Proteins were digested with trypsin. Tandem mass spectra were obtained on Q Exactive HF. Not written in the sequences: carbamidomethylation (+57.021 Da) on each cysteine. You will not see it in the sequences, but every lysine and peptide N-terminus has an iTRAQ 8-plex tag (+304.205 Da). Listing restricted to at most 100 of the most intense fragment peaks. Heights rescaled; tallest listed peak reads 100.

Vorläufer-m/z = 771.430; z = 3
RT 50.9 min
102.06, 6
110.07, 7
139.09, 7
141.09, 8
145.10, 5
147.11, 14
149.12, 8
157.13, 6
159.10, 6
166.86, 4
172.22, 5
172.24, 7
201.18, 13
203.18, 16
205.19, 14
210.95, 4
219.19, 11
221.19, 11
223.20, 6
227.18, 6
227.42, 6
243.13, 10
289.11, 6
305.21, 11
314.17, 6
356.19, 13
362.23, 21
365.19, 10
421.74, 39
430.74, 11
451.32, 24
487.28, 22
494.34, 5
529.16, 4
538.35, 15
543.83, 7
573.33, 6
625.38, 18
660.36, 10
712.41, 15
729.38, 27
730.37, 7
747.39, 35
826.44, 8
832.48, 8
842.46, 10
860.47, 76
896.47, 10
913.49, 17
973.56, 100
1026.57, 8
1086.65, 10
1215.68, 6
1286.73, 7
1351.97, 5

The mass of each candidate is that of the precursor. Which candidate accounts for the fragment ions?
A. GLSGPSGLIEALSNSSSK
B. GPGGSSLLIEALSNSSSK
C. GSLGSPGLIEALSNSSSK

B: GPGGSSLLIEALSNSSSK. Matching b and y ions: 11 for A, 14 for B and 11 for C.

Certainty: 0.99
Annotated peaks: y1 451.32, y2 538.35, y3 625.38, y4 712.41, y6 913.49, y7 1026.57, b4 573.33, b5 660.36, b6 747.39, b7 860.47, b8 973.56, b9 1086.65, b10 1215.68, b11 1286.73, y6-NH3 896.47, b6-H2O 729.38, b7-H2O 842.46, a7 832.48, internal-IE 243.13, internal-SNS 289.11, internal-IEA 314.17, E immonium 102.06